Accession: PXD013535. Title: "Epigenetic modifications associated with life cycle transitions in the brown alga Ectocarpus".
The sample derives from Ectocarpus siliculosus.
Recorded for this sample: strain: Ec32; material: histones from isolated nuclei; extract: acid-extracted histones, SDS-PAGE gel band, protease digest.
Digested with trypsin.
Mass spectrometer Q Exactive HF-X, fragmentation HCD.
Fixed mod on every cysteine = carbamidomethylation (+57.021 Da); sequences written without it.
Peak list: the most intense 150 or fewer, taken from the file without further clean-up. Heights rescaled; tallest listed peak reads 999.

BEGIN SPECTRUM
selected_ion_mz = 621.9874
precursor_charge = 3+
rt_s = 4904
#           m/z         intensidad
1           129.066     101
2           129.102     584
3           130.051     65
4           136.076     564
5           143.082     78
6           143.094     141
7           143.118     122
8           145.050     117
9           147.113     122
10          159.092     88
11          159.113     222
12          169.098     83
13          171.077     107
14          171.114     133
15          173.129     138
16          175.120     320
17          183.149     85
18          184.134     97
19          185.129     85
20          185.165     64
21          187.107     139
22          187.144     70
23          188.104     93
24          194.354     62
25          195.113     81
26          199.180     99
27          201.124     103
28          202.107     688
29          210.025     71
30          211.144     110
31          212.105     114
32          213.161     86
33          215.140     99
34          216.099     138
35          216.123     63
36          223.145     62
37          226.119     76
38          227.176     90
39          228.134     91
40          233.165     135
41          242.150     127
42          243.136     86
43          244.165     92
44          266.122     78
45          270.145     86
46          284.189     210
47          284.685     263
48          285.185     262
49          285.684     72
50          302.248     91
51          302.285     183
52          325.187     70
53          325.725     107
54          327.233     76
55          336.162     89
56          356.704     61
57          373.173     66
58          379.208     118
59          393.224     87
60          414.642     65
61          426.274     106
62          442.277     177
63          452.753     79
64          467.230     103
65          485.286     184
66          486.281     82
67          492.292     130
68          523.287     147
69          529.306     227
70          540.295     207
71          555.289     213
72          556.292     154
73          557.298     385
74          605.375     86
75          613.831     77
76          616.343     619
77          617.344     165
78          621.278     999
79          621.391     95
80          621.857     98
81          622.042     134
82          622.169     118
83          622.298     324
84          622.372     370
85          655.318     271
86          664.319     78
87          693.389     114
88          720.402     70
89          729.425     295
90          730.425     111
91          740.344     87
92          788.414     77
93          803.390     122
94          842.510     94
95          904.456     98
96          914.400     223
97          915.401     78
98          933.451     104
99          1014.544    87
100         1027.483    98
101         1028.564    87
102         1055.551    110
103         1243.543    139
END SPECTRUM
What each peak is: y1 +R 175.120; y4 +GPI 442.277; y5 +S 529.306; y6 +S 616.343; y7 +L 729.425; y8 +L 842.510; y10 +DA 1028.564; b2 +VS 187.107; y7-17^2+ 356.704; b2-18 169.098; a2 159.113; internal-SGID 373.173; imm(Y) 136.076; y6 isotope 617.344; y7 isotope 730.425
Likeliest peptide: VSDGYGSGIDALLSSGPIR, high
Formula: C80H130N22O29
Error: +1.6 ppm
Intensity explained: 21%
Bonds covered: 8 of 18
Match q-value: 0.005
Precursor neutral mass: 1862.940 Da
Residues the ladder does not order: V1-S2, D3-I9, D10-A11, G16-I18